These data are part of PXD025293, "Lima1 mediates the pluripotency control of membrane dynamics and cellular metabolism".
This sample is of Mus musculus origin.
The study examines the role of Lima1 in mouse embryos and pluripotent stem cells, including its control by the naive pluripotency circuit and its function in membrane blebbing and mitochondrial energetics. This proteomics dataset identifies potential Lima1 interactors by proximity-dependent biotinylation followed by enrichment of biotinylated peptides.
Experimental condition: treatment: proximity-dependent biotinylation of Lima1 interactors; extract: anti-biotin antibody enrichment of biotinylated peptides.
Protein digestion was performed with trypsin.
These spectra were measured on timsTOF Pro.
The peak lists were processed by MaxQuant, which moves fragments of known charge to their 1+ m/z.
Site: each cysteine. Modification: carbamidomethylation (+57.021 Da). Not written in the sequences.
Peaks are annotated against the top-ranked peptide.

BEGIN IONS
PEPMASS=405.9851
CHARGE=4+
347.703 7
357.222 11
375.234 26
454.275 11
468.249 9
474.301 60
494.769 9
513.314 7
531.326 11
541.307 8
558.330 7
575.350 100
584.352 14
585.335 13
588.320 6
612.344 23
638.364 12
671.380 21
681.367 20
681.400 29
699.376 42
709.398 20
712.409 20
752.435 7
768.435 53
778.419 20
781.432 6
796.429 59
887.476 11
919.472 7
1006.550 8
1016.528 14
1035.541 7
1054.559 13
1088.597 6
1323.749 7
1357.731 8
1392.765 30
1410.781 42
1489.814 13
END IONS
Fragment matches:
y5	575.350
y4	474.301
y13	1410.781
y13-H2O	1392.765
y3	375.234
y6	712.409
y10	1054.559
y14-H2O	1489.814
int. PSLRPS	638.364
int. PSLR	454.275
y3-H2O	357.222
y6-H2O^2	347.703
y12	1323.749
y5-NH3	558.330
y7-H2O	781.432
Putative peptide: LPSLRPSASHTVTVR
Probability correct: 99%
Close rivals: none in contention
Mods: none | Formula: C70H121N23O21 | Calculated mass: 1619.9107 Da | Species: Mus musculus | Measured neutral mass: 1619.911 Da | Termini: one end was not made by the enzyme | Order not fixed by the main ion series: L1-P2, L4-R5, P6-S9, T13-R15